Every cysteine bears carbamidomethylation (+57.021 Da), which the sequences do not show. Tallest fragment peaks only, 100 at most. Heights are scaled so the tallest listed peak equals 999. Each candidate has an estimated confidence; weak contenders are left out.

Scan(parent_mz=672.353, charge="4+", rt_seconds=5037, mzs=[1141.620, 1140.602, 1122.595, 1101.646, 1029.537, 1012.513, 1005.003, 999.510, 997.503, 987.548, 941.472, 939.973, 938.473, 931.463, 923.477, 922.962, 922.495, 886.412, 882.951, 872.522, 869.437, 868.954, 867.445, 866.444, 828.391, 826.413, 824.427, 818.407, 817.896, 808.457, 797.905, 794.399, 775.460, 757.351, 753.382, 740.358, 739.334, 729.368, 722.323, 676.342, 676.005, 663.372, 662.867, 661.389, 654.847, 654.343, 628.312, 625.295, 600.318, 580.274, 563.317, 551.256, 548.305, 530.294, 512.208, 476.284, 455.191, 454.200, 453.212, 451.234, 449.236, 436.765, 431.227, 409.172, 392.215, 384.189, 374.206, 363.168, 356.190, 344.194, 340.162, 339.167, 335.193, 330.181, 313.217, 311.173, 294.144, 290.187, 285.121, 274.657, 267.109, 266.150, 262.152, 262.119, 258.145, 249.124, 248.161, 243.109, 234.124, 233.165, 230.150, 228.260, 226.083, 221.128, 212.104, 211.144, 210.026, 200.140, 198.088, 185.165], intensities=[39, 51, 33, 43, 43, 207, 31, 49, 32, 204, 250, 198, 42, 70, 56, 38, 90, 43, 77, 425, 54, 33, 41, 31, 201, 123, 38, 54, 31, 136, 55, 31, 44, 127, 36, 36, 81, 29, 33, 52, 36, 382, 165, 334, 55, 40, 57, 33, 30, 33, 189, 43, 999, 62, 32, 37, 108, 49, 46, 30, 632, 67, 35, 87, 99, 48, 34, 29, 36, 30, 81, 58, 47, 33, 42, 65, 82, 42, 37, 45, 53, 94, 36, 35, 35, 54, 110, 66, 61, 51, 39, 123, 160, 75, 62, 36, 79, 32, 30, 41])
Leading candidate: FTLEHEAIAKPNQDGLNFIVGGSTK
Confidence: 99%
Monoisotopic mass: 2685.3762 Da | Intensity explained: 57% | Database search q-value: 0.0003 | Neutral mass: 2685.383 Da
Matched peaks: int AK (200.14), int PN (212.10), a2+ (221.13), y2-H2O+ (230.15), int NF-CO (234.12), int NQ (243.11), y2+ (248.16), b2+ (249.12), int NF (262.12), int EH (267.11), y6++ (274.66), y3+ (335.19), int PNQ (340.16), b3-H2O+ (344.19), y4-H2O+ (374.21), y4+ (392.22), y5-H2O+ (431.23), y5+ (449.24), b12+++ (451.23), int PNQD (455.19), int PNQDG (512.21), y6-H2O+ (530.29), y6+ (548.31), a5+ (600.32), int PNQDGL (625.30), b5+ (628.31), y7+ (661.39), b18+++ (676.01), b18+++ isotope (676.34), b6-H2O+ (739.33), b6+ (757.35), b14++ (797.91), y8+ (808.46), b15-NH3++ (817.90), b15++ (826.41), b7+ (828.39), b16++ (882.95), y9+ (922.50), b17-NH3++ (931.46), b17++ (939.97), b8+ (941.47), b18-NH3++ (1005.00), b9+ (1012.51), b10-H2O+ (1122.60), b10+ (1140.60)

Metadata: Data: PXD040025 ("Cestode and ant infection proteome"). The sample was obtained from Temnothorax nylanderi. The enzyme used for digestion was trypsin. Note that the data were acquired on Q Exactive HF with HCD fragmentation.